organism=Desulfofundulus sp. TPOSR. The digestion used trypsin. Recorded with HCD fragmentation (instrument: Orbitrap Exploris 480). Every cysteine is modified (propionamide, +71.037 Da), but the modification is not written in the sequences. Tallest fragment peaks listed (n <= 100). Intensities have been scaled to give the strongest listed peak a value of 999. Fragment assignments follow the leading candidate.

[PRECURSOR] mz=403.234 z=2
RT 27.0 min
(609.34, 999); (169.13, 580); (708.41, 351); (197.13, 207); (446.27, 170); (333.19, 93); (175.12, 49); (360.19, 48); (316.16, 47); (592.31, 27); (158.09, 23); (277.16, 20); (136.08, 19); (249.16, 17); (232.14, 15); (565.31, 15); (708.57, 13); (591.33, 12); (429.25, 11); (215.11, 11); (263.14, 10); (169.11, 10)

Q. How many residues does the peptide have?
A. Residue count: 7.

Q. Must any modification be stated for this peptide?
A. No.

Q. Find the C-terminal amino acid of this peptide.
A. R, arginine.

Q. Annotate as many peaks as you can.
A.
mz,ion
175.12,y1
232.14,y2
333.19,y3
446.27,y4
609.34,y5
708.41,y6
197.13,b2
360.19,b3
158.09,y1-NH3
215.11,y2-NH3
316.16,y3-NH3
429.25,y4-NH3
591.33,y5-H2O
592.31,y5-NH3
169.13,a2
249.16,internal YL-CO
277.16,internal YL
136.08,immonium Y

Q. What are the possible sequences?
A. PVYLTGR, near certain

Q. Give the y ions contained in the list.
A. y1, y2, y3, y4, y5 and y6.